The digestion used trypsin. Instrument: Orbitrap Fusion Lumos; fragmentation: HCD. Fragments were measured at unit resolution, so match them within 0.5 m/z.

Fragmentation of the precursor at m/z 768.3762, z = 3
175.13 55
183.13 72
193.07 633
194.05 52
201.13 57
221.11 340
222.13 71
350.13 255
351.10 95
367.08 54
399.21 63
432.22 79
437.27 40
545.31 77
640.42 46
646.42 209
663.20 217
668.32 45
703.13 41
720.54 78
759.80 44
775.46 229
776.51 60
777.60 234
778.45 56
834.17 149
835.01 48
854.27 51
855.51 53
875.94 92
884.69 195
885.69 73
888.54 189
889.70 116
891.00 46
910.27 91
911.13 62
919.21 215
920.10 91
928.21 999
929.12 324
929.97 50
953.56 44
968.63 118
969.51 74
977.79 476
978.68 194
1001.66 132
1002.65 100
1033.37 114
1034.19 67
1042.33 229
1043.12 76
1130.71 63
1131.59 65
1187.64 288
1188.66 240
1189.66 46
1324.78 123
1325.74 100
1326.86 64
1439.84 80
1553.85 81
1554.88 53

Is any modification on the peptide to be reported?
Modifications to report: none.

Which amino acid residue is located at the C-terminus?
Arginine, R.

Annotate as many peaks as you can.
y1 (175.13) | y3 (432.22) | y4 (545.31) | y5 (646.42) | y6 (775.46) | y7 (888.54) | y8 (1001.66) | y9 (1130.71) | y10 (1187.64) | y11 (1324.78) | y11 2+ (663.20) | y12 (1439.84) | y12 2+ (720.54) | y13 (1553.85) | y13 2+ (777.60) | y14 2+ (834.17) | y15 2+ (884.69) | y16 2+ (928.21) | y17 2+ (977.79) | y18 2+ (1042.33) | b2 (221.11) | b3 (350.13) | y16-H2O 2+ (919.21) | y17-H2O 2+ (968.63) | a2 (193.07) | y6 M+1 (776.51) | y7 M+1 (889.70) | y8 M+1 (1002.65) | y10 M+1 (1188.66) | y11 M+1 (1325.74) | y13 M+1 (1554.88)

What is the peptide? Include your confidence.
GYEVSTINDHGEIIETLQER (confidence 0.99)

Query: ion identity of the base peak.
m/z 928.21 is assigned as y16 2+, that is, the last 16 residues (STINDHGEIIETLQER), charge 2+.

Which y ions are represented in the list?
y1, y3, y4, y5, y6, y7, y8, y9, y10, y11, y12, y13, y14, y15, y16, y17 and y18.

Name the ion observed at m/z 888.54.
That's y7 at m/z 888.54, in other words the last 7 residues (IETLQER), charge 1+.